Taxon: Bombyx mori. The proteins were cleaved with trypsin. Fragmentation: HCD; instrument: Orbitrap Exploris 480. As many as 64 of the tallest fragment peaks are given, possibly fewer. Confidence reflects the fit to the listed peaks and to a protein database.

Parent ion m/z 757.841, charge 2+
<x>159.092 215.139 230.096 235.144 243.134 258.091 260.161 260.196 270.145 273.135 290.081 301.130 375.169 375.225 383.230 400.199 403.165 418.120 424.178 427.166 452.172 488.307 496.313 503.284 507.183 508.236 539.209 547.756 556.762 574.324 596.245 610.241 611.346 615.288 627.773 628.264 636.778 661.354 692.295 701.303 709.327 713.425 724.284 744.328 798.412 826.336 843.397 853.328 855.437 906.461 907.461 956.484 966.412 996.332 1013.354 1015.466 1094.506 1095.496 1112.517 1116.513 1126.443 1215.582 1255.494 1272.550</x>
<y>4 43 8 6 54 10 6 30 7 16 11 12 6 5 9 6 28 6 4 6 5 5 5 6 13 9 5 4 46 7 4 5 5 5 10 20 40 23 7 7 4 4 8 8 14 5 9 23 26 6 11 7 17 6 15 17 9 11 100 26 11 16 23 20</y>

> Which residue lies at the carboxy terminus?
Lysine (K).

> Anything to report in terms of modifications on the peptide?
Yes, this peptide has carbamidomethylation on C3 and carbamidomethylation on C5.

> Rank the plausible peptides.
1. IEC[Carbamidomethyl]PC[Carbamidomethyl]GHSANEIK: 99%

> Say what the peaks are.
a2 at 215.139, int(C[Carbamidomethyl]P-CO) at 230.096, b2 at 243.134, int(C[Carbamidomethyl]P) at 258.091, y2 at 260.196, int(EC[Carbamidomethyl]) at 290.081, a3 at 375.169, b3 at 403.165, int(C[Carbamidomethyl]PC[Carbamidomethyl]) at 418.120, int(PC[Carbamidomethyl]GH) at 452.172, y4 at 503.284, y9^2 at 508.236, y10-H2O^2 at 547.756, y10^2 at 556.762, y5 at 574.324, int(PC[Carbamidomethyl]GHSA) at 610.241, y11-H2O^2 at 627.773, y11-NH3^2 at 628.264, y11^2 at 636.778, y6 at 661.354, y12-H2O^2 at 692.295, y12^2 at 701.303, y7 at 798.412, y8 at 855.437, y9 at 1015.466, y10-H2O at 1094.506, y10-NH3 at 1095.496, y10 at 1112.517, b10 at 1126.443, b11 at 1255.494, y11 at 1272.550

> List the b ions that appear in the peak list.
b2, b3, b10 and b11.